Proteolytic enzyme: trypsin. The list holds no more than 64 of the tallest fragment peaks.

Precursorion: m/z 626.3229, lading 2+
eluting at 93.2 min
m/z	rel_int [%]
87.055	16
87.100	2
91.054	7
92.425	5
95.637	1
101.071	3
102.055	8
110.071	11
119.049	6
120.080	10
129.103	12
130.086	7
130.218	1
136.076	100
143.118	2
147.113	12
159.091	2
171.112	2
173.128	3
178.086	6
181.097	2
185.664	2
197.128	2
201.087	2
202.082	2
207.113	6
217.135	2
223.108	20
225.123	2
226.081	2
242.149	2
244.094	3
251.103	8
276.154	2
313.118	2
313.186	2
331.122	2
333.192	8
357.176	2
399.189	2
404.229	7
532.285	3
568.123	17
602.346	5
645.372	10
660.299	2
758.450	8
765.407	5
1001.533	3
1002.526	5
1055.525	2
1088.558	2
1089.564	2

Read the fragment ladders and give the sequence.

Converting the precursor at m/z 626.3229 (2+) to neutral mass gives 1250.631 Da.

Series: y; read from: C-terminus; start: water plus a proton (19.018):
y1 147.113: +128.095 = K
y2 333.192: +186.079 = W
y3 404.229: +71.037 = A
y4 532.285: +128.056 = Q
y5 645.372: +113.087 = L/I
y6 758.450: +113.078 = L/I
y8 1001.533: +243.083 = a gap that could be D + Q, or E + N, or G + W
From the end of the y ladder to the whole peptide (MH+): 250.11 = a gap that could be S + Y

Sequence with mass gaps: (250.11 Da)(243.083 Da)LLQAWK. L is written for L/I.

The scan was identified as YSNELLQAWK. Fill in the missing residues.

The gap of 250.11 is YS, calculated 250.095.
The gap of 243.083 is NE, calculated 243.086.
The peptide's calculated mass is 1250.630 Da.

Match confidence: 0.99
Marked peaks: 87.055 is immonium N, 101.071 is immonium Q, 102.055 is immonium E, 129.103 is y1-H2O, 130.086 is y1-NH3, 136.076 is immonium Y, 147.113 is y1, 159.091 is immonium W, 202.082 is internal-SN, 223.108 is a2, 226.081 is internal-NE-H2O, 242.149 is internal-LQ, 244.094 is internal-NE, 251.103 is b2, 313.186 is internal-LQA, 331.122 is internal-SNE, 333.192 is y2, 357.176 is internal-NEL, 404.229 is y3, 532.285 is y4, 645.372 is y5, 758.450 is y6, 1001.533 is y8